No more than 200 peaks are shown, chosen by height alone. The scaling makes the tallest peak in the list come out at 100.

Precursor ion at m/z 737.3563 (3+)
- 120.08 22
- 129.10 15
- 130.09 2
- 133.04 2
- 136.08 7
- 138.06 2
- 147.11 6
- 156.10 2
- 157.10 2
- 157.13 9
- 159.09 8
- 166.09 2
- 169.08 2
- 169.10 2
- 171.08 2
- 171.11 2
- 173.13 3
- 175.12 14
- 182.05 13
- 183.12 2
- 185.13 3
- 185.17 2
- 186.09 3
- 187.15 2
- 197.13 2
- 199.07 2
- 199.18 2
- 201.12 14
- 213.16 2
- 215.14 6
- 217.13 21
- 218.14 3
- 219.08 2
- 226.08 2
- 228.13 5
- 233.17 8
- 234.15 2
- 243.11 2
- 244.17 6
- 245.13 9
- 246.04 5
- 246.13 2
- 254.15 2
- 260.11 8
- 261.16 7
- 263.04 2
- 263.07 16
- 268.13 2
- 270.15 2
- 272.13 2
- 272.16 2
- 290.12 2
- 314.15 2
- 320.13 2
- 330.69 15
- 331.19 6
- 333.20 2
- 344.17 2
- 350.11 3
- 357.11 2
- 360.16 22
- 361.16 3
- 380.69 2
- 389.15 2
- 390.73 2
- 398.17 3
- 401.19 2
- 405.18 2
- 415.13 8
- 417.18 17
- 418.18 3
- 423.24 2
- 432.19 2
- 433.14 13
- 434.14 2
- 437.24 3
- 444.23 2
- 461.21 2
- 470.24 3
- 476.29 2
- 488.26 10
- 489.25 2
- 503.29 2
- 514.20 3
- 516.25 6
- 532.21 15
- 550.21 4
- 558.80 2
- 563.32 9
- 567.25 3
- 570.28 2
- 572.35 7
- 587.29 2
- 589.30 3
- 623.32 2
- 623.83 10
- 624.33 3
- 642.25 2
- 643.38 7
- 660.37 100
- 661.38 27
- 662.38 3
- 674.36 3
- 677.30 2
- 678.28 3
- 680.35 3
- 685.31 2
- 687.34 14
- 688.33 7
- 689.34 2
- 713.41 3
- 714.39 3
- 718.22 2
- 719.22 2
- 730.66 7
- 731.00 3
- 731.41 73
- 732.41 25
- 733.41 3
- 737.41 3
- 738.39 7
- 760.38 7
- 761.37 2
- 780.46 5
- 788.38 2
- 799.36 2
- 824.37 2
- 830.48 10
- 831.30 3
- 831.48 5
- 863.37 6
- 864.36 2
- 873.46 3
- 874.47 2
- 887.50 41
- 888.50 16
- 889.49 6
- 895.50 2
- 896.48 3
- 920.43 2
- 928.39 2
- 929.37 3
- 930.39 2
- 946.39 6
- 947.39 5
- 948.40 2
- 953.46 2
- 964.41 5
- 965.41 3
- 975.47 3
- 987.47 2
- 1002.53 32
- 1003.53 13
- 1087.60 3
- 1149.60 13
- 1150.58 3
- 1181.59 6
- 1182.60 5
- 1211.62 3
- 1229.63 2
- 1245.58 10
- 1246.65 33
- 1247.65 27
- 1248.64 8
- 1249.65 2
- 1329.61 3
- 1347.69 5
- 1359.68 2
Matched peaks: 175.12 (y1), 476.29 (y4), 563.32 (y5), 660.37 (y6), 330.69 (y6^2), 731.41 (y7), 830.48 (y8), 887.50 (y9), 1002.53 (y10), 1149.60 (y11), 1246.65 (y12), 623.83 (y12^2), 1347.69 (y13), 674.36 (y13^2), 263.07 (b2), 350.11 (b3), 550.21 (b5), 678.28 (b6), 863.37 (b8), 964.41 (b9), 714.39 (y7-NH3), 1229.63 (y12-NH3), 199.07 (b2-CH4SO), 433.14 (b4-H2O), 532.21 (b5-H2O), 799.36 (b8-CH4SO), 946.39 (b9-H2O), 129.10 (internal-GV-CO), 157.10 (internal-GV), 169.10 (internal-AP), 171.11 (internal-VA), 173.13 (internal-TV-CO), 183.12 (internal-TV-H2O), 186.09 (internal-NA), 201.12 (internal-TV), 217.13 (internal-PF-CO), 228.13 (internal-VQ), 243.11 (internal-QN), 245.13 (internal-PF), 270.15 (internal-ATP), 314.15 (internal-QNA), 320.13 (internal-FN[+0.9840]G), 360.16 (internal-PFN[+0.9840]), 417.18 (internal-PFN[+0.9840]G), 461.21 (internal-TPFN[+0.9840]), 516.25 (internal-PFN[+0.9840]GV), 587.29 (internal-PFN[+0.9840]GVA), 120.08 (Imm-F), 218.14 (internal-PF-CO M+1), 246.13 (internal-PF M+1), 331.19 (y6^2 M+1), 361.16 (internal-PFN[+0.9840] M+1), 418.18 (internal-PFN[+0.9840]G M+1), 434.14 (b4-H2O M+1), 624.33 (y12^2 M+1), 661.38 (y6 M+1), 662.38 (y6 M+2), 732.41 (y7 M+1), 733.41 (y7 M+2), 831.48 (y8 M+1), 888.50 (y9 M+1), 965.41 (b9 M+1), 1003.53 (y10 M+1), 1247.65 (y12 M+1)
Suggested sequence: DM[+15.9949]STVQNATPFN[+0.9840]GVAPSTTVR (confident)
Mods: oxidation on M2 and deamidation on N12
Elemental formula: C92H148N26O35S
Calculated monoisotopic mass: 2209.0321 Da
Mass error: +6.8 ppm
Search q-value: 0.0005
Measured neutral mass: 2209.047 Da

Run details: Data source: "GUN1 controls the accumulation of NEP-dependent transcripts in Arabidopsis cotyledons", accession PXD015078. The sample was sourced from Arabidopsis thaliana. The sample: strain: Col-0; genotype: wild type; material: seedlings (cotyledons); treatment: lincomycin; time: 6 days after sowing; extract: soluble protein fraction. Peptides were generated by digestion with trypsin. Data were collected on Q Exactive.